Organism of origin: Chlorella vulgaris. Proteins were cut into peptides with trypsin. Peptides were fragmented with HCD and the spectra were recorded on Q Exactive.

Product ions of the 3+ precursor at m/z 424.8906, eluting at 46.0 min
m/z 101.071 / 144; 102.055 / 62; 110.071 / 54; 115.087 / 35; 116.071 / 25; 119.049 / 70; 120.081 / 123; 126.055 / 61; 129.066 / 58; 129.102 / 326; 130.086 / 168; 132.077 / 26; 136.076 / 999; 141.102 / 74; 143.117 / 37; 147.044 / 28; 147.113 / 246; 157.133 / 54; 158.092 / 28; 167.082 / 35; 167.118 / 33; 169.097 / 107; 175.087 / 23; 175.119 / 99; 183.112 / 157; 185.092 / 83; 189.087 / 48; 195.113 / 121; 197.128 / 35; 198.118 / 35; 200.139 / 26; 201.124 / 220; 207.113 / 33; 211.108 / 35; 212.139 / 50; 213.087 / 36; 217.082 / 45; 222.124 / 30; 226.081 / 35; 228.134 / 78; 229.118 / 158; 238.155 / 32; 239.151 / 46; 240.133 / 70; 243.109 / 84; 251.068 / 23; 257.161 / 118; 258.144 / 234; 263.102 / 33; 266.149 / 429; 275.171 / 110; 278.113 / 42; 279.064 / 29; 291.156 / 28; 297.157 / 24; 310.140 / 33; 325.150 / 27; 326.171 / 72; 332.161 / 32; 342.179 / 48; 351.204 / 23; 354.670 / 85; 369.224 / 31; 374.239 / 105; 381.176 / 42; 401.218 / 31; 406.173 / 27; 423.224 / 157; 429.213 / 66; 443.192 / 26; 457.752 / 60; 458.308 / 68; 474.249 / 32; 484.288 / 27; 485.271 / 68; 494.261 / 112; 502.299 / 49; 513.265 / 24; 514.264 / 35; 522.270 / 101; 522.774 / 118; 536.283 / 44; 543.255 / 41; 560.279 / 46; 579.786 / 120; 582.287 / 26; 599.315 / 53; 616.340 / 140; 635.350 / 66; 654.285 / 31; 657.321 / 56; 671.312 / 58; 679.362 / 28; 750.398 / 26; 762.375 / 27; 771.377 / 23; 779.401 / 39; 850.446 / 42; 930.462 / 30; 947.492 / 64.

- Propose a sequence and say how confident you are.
  IDPPAYNQVQK
Confidence: firm

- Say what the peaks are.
  101.07  Imm-Q
129.10  y1-H2O
130.09  y1-NH3
136.08  Imm-Y
141.10  int. PA-CO
147.11  y1
167.12  int. PP-CO
169.10  int. PA
185.09  int. DP-CO
195.11  int. PP
200.14  int. QV-CO
201.12  a2
211.11  b2-H2O
213.09  int. DP
228.13  int. QV
229.12  b2
243.11  int. NQ
257.16  y2-H2O
258.14  y2-NH3
266.15  int. PPA
275.17  y2
278.11  int. YN
310.14  int. DPP
326.17  b3
332.16  int. PAY
342.18  int. NQV
374.24  y3
381.18  int. DPPA
406.17  int. YNQ
423.22  b4
429.21  int. PPAY
474.25  y8 2+
484.29  y4-H2O
485.27  y4-NH3
494.26  b5
502.30  y4
514.26  y9-NH3 2+
522.77  y9 2+
543.26  int. PPAYN
599.32  y5-NH3
616.34  y5
657.32  b6
671.31  int. PPAYNQ
762.38  y6-NH3
779.40  y6
850.45  y7
930.46  y8-NH3
947.49  y8

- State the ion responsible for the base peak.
  What appears at m/z 136.076 is Imm-Y, namely the immonium ion of tyrosine.

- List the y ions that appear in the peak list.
  y1, y2, y3, y4, y5, y6, y7, y8 and y9.

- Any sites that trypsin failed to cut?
  Count: 0.